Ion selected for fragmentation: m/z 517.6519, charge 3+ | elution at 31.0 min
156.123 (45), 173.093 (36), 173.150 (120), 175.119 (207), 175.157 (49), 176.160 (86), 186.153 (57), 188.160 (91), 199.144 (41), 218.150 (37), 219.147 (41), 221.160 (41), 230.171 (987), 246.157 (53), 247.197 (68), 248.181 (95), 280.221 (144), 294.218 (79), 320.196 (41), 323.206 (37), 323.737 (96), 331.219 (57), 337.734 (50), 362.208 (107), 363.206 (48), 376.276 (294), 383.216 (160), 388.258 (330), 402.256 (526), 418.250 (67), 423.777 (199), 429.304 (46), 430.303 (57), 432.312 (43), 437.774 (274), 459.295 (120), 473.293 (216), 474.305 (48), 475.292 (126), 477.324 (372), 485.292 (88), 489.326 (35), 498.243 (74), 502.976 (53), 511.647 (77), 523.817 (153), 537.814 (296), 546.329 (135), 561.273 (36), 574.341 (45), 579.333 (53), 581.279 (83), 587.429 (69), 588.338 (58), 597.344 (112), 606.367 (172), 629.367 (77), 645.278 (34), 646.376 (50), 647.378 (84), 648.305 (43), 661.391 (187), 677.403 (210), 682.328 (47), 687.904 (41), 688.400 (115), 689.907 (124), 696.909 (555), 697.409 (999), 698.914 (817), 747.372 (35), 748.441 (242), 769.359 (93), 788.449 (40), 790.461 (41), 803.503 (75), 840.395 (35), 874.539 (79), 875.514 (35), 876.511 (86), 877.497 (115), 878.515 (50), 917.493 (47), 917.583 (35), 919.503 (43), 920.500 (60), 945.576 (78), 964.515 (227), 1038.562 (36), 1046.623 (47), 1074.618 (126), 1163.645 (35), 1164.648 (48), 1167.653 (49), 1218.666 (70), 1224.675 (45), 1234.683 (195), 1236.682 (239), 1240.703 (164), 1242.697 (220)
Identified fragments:
- 376.276: y1 +K(tmt)
- 477.324: y2 +T
- 606.367: y3 +E
- 677.403: y4 +A
- 748.441: y5 +A
- 964.515: y7 +SE
- 587.429: b1 +(tmt)-K(tmt)
- 294.218: b1^2
- 337.734: b2^2 +S
- 803.503: b3 +E
- 402.256: b3^2
- 874.539: b4 +A
- 437.774: b4^2
- 945.576: b5 +A
- 473.293: b5^2
- 1074.618: b6 +E
- 537.814: b6^2
- 588.338: b7^2 +T
- 579.333: b7-18^2
- 917.583: a5
- 1046.623: a6
- 511.647: prec-18^3
- 230.171: whole tag
Candidate peptides:
1. (tmt)-K(tmt)SEAAETK(tmt) (confidence 0.99)
Modifications: a TMT 6/10/11-plex tag on the N-terminus, a TMT 6/10/11-plex tag on K1 and a TMT 6/10/11-plex tag on K8; Mass error: +3.5 ppm; Intensity explained: 35%; Bonds covered: 7 of 7; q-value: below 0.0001; From protein: MAP7 domain-containing protein 1 (Map7d1, A2AJI0)

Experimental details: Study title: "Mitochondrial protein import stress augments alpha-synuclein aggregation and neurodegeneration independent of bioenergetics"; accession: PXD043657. The biological source of the sample is Mus musculus. Experimental condition: material: spinal cord, Triton X-100 insoluble fraction; extract: 0.5% Triton X-100 insoluble fraction. Protease for the digest: trypsin. Instrument = Orbitrap Fusion Lumos.